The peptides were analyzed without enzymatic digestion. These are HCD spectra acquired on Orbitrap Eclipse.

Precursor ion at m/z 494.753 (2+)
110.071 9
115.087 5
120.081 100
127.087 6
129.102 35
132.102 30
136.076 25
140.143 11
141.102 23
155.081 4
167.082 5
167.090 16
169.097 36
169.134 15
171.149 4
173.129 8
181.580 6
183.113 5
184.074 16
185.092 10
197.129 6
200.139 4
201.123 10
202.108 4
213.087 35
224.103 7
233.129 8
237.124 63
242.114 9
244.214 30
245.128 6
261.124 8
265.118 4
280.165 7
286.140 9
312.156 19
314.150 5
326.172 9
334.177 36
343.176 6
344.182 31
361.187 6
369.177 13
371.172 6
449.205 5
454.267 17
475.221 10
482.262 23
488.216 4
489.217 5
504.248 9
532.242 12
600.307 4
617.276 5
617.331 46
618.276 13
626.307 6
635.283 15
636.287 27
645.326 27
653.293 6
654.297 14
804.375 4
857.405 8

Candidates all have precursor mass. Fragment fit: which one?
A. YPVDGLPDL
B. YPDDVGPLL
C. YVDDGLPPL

YPVDGLPDL, choice A. The b and y ion matches total 7 for A, 3 for B and 2 for C.

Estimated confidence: 0.98
Assigned peaks:
617.331,a6
344.182,y3
132.102,y1
645.326,b6
136.076,imm. Y
532.242,b5
475.221,b4
326.172,y3-H2O
504.248,a5
233.129,a2
261.124,b2
857.405,b8